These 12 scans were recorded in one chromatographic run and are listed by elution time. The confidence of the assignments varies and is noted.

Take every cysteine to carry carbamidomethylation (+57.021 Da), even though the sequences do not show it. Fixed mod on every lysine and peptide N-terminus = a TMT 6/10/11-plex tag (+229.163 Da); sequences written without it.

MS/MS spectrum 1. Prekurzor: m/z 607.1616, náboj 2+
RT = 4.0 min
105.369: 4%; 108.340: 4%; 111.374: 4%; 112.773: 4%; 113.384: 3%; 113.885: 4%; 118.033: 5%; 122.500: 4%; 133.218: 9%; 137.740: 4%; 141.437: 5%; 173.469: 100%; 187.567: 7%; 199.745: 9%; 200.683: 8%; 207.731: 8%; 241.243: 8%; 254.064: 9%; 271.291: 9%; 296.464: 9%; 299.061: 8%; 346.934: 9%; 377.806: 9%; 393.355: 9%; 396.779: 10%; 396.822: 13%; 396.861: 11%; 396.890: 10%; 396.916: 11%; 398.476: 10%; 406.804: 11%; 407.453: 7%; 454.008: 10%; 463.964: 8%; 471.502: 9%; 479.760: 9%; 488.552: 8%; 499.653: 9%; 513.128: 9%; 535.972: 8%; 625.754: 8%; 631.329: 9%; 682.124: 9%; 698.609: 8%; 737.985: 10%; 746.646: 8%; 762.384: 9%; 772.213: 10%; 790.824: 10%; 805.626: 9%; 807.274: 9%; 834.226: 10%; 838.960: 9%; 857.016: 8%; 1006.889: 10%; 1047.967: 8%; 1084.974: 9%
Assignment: unknown

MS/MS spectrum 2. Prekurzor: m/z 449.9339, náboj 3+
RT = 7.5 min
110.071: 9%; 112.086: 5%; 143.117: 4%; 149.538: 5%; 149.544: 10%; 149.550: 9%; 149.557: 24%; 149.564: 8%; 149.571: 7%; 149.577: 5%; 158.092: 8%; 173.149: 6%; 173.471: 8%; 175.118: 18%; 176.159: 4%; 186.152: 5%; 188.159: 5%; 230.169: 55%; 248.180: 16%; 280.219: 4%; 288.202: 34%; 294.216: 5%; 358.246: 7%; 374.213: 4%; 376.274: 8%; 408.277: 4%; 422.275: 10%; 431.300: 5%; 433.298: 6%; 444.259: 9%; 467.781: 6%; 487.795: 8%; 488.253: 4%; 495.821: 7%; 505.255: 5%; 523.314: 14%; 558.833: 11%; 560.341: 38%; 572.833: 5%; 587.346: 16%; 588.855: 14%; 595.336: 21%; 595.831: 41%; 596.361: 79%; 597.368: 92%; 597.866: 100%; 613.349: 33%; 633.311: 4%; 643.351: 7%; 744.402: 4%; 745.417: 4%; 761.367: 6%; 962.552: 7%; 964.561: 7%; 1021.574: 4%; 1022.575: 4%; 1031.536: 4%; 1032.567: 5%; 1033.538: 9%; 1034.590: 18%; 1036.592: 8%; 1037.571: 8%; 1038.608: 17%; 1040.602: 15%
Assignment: KQQMAAGR (confidence 0.90)
Calculated monoisotopic mass: 1346.7858 Da; Bonds covered: 7 of 7; Organism: Chaetomium thermophilum
Peak assignments:
mz,ion
175.118,y1
374.213,y4
505.255,y5
633.311,y6
761.367,y7
294.216,b1++
358.246,b2++
422.275,b3++
487.795,b4++
523.314,b5++
558.833,b6++
587.346,b7++
158.092,y1-NH3
444.259,precursor-NH3+++
112.086,imm(R-NH3)
230.169,cleaved tag

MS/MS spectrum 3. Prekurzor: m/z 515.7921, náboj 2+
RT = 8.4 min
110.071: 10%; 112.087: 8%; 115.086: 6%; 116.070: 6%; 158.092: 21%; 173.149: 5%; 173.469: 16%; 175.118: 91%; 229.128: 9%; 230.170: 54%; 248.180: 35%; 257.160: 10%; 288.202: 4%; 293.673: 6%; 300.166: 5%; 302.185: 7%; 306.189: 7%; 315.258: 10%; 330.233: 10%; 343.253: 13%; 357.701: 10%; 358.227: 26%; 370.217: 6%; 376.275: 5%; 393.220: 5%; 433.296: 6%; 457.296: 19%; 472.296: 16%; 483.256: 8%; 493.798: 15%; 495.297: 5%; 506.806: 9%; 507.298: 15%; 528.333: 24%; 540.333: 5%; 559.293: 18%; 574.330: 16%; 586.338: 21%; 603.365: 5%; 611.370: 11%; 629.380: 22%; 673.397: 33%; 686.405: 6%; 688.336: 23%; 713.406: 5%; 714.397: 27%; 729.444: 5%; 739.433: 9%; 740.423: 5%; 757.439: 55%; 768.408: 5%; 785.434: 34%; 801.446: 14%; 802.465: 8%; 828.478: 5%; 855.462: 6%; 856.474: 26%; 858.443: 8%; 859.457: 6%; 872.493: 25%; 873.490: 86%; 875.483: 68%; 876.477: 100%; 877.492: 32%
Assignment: IENQAAR (confidence 0.90)
Calculated monoisotopic mass: 1029.5770 Da; Bonds covered: 6 of 6; Organism: Chaetomium thermophilum
Peak assignments:
mz,ion
175.118,y1
559.293,y5
688.336,y6
343.253,b1
472.296,b2
586.338,b3
714.397,b4
785.434,b5
856.474,b6
158.092,y1-NH3
229.128,y2-NH3
300.166,y3-NH3
768.408,b5-NH3
315.258,a1
686.405,a4
828.478,a6
112.087,imm(R-NH3)
230.170,cleaved tag
Looks chimeric with: QVATQVR [z=2] - b2 457.296, b3 528.333, y5 574.330, b4 629.380, y6 673.397, b5 757.439

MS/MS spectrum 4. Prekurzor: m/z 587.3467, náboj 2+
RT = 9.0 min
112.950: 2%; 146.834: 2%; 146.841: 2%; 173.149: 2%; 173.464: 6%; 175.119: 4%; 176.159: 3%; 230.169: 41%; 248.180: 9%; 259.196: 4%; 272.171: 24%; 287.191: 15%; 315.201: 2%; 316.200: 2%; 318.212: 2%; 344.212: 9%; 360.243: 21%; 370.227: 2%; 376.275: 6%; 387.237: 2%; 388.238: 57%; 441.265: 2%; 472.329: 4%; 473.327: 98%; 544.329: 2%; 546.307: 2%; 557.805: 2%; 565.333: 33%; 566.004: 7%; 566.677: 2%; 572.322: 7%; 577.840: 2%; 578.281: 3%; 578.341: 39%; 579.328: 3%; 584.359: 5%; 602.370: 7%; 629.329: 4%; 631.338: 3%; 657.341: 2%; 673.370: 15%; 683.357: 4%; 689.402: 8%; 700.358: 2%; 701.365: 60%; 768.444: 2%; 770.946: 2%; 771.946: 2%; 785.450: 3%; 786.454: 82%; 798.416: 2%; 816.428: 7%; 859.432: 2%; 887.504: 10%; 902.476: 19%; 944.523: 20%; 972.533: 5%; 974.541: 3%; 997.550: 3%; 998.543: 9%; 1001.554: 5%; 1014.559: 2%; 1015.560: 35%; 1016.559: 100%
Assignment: no reliable match

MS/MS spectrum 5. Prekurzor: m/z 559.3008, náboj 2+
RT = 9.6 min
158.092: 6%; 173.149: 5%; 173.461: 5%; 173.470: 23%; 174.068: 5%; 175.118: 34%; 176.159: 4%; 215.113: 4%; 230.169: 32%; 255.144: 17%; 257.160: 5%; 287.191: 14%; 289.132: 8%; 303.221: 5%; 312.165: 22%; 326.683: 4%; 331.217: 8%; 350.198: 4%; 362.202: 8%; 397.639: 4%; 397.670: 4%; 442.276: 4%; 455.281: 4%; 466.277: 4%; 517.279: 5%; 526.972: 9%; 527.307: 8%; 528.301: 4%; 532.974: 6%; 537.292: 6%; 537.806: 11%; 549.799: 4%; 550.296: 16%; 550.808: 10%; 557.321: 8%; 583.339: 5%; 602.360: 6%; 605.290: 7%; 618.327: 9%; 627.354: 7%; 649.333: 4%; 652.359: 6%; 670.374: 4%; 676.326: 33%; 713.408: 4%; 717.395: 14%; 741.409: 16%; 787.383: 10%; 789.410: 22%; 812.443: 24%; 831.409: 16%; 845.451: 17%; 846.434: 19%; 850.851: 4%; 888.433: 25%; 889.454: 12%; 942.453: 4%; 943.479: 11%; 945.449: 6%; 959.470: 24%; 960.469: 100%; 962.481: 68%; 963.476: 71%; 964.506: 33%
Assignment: GPAGASAAMR (confidence 0.90)
Calculated monoisotopic mass: 1116.5913 Da; Bonds covered: 7 of 9; Organism: Chaetomium thermophilum
Peak assignments:
mz,ion
175.118,y1
831.409,y9
287.191,b1
455.281,b3
583.339,b5
670.374,b6
741.409,b7
812.443,b8
943.479,b9
158.092,y1-NH3
289.132,y2-NH3
652.359,b6-H2O
713.408,a7
550.296,precursor-H2O++
230.169,cleaved tag
Looks chimeric with: TGETVQVR [z=2] - b3 517.279, y5 602.360, b4 618.327, b5 717.395, b6 845.451

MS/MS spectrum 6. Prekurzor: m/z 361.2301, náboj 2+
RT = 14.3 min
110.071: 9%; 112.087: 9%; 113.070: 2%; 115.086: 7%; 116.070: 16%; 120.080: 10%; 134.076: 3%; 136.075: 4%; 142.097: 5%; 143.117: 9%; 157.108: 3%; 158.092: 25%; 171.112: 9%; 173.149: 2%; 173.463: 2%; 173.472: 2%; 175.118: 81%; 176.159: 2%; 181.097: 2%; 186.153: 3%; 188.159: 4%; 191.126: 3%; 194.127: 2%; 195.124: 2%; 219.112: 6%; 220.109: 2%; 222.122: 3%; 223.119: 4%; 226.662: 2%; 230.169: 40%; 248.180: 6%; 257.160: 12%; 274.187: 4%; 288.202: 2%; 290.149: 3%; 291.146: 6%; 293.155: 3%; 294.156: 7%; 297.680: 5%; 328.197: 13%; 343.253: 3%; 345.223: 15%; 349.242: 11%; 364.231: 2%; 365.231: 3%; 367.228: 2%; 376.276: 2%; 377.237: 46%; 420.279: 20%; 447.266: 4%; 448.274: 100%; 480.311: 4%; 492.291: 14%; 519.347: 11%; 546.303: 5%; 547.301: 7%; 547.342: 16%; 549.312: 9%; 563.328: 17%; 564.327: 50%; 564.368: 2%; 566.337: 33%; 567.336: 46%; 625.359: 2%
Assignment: unidentified

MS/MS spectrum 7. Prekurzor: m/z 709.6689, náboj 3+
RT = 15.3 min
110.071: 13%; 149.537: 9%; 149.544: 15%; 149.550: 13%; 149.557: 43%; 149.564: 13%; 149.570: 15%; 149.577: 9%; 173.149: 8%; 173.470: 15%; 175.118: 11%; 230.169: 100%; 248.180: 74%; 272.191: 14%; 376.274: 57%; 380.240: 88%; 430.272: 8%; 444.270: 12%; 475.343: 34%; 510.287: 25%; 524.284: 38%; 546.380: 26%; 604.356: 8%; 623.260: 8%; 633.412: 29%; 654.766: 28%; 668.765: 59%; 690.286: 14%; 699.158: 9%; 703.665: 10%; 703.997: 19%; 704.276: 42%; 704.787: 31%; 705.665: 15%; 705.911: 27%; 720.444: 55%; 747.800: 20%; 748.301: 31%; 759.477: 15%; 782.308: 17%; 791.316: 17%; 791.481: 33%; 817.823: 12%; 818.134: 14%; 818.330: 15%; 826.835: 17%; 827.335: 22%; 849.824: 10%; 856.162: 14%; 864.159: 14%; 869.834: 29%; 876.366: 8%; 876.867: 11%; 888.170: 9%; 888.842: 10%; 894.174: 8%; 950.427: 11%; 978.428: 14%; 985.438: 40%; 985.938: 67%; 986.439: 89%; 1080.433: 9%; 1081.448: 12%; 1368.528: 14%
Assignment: no reliable match

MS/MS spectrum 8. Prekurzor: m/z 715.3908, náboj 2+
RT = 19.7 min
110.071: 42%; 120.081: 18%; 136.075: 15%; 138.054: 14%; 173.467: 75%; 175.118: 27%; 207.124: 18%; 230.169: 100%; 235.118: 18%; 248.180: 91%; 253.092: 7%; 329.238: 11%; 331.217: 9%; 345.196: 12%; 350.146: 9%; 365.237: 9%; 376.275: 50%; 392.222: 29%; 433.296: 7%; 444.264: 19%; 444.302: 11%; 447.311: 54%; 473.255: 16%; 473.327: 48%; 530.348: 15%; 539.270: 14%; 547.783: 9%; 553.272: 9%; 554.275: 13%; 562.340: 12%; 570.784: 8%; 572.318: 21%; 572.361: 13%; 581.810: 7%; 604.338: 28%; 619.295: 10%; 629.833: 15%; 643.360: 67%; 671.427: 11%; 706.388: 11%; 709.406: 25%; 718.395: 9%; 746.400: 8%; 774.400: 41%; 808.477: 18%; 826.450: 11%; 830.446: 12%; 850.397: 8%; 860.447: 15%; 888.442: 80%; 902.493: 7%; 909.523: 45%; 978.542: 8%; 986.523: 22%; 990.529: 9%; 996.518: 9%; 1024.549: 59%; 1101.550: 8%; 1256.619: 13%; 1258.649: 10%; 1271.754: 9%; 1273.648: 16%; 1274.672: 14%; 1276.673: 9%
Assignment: VDGPLDSTLQR (confidence 0.40); alternatively something else (confidence 0.60)
Peak assignments:
mz,ion
175.118,y1
604.338,y5
986.523,y9
1101.550,y10
329.238,b1
444.264,b2
826.450,b6
996.518,b8-H2O
706.388,precursor-H2O++
230.169,cleaved tag

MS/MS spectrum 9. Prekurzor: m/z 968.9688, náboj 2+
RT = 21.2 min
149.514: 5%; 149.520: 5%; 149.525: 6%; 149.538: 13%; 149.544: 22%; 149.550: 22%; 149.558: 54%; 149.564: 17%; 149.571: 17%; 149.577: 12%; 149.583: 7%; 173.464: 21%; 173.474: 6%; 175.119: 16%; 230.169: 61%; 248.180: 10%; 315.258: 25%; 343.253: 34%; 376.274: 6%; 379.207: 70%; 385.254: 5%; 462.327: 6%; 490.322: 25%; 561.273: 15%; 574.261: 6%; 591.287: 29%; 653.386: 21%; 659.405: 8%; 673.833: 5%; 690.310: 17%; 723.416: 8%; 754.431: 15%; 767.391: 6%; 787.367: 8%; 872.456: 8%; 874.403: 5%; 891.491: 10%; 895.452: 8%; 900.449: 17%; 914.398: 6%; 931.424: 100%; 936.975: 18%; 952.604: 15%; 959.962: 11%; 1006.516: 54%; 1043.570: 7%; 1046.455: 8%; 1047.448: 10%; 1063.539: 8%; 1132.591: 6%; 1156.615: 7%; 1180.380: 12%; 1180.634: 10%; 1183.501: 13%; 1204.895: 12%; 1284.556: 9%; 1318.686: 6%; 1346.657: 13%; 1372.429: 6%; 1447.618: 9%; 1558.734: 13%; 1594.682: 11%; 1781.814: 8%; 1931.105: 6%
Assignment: no reliable match

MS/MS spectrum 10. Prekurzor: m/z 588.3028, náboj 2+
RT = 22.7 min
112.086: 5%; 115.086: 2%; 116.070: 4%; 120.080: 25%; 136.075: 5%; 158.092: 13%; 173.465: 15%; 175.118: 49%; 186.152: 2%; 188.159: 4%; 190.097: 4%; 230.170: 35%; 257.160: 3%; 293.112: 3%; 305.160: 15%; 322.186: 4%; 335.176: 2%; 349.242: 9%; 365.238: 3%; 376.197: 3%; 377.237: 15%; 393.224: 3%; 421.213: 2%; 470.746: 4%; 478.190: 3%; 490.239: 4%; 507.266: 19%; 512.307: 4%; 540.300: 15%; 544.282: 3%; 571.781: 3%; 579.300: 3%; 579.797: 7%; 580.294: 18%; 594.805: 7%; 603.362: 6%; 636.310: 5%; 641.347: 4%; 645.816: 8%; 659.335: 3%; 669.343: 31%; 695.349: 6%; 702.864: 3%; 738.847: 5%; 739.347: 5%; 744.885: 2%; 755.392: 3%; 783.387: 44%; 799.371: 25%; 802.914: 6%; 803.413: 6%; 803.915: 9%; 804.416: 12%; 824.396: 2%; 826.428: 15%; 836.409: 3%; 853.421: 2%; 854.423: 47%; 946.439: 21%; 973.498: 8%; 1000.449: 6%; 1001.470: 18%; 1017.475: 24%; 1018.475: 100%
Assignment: FYENAFR (confidence 0.95)
Calculated monoisotopic mass: 1174.5974 Da; Bonds covered: 6 of 6; Organism: Chaetomium thermophilum
Peak assignments:
mz,ion
175.118,y1
322.186,y2
393.224,y3
507.266,y4
636.310,y5
799.371,y6
377.237,b1
540.300,b2
669.343,b3
783.387,b4
854.423,b5
158.092,y1-NH3
305.160,y2-NH3
376.197,y3-NH3
490.239,y4-NH3
836.409,b5-H2O
349.242,a1
512.307,a2
641.347,a3
755.392,a4
826.428,a5
579.300,precursor-H2O++
579.797,precursor-NH3++
293.112,int(YE)
478.190,int(YENA)
112.086,imm(R-NH3)
120.080,imm(F)
136.075,imm(Y)
230.170,cleaved tag

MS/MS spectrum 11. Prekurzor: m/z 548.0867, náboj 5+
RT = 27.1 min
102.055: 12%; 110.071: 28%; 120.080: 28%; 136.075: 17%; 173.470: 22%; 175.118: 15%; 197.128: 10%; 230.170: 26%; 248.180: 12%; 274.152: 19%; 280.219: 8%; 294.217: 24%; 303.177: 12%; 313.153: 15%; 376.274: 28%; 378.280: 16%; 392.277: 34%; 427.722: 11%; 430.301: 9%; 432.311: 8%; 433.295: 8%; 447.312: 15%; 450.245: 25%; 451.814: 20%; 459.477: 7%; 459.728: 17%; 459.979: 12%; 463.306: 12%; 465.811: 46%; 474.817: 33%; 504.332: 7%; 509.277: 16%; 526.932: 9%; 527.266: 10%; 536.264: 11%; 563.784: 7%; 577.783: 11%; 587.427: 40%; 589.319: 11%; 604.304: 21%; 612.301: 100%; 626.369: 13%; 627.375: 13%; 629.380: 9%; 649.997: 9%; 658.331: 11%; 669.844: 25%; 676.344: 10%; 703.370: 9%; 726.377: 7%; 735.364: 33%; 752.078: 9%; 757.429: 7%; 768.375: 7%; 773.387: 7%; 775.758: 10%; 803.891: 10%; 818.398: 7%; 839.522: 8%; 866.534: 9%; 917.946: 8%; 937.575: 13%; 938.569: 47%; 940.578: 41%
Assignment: EMVHQYHAIMHIDLLEPFQR (confidence 0.90)
Calculated monoisotopic mass: 2735.3879 Da; Bonds covered: 14 of 19; Organism: Chaetomium thermophilum
Peak assignments:
mz,ion
175.118,y1
303.177,y2
450.245,y3
274.152,y4++
676.344,y5
589.319,b3
726.377,b4
427.722,b5++
577.783,b7++
669.844,b9++
735.364,b10++
803.891,b11++
536.264,b11+++
917.946,b13++
612.301,b13+++
649.997,b14+++
658.331,y5-H2O
102.055,imm(E)
110.071,imm(H)
120.080,imm(F)
136.075,imm(Y)
230.170,cleaved tag

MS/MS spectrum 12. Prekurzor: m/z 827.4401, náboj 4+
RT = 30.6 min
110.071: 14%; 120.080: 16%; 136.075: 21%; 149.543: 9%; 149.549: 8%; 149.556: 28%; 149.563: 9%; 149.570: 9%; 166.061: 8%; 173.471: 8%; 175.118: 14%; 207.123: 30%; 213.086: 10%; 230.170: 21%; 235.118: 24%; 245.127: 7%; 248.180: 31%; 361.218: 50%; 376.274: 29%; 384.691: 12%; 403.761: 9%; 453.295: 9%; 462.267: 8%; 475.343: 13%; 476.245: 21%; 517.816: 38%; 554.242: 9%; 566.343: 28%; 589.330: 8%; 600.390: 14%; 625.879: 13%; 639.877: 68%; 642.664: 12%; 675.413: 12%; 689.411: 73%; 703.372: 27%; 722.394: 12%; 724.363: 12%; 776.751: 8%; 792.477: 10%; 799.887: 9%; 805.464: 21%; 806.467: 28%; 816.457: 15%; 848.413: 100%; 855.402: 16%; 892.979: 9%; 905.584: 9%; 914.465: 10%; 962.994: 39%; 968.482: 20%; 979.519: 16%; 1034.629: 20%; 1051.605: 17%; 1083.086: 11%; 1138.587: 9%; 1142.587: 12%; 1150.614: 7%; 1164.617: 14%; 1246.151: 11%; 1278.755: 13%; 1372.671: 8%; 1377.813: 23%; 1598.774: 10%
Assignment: unidentified

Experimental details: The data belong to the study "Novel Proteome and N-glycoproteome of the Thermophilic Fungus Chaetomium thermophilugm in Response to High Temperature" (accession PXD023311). The sample was prepared from Thermochaetoides thermophila. Conditions of this sample: strain: CGMCC 3.17990; material: mycelium; medium: CCM medium; time: 3 days growth; temperature: 30, 50 and 55 °C mixed in one TMT set; fraction: 12. The protease here was trypsin. Instrument used: Q Exactive Plus. Fragmentation used: HCD.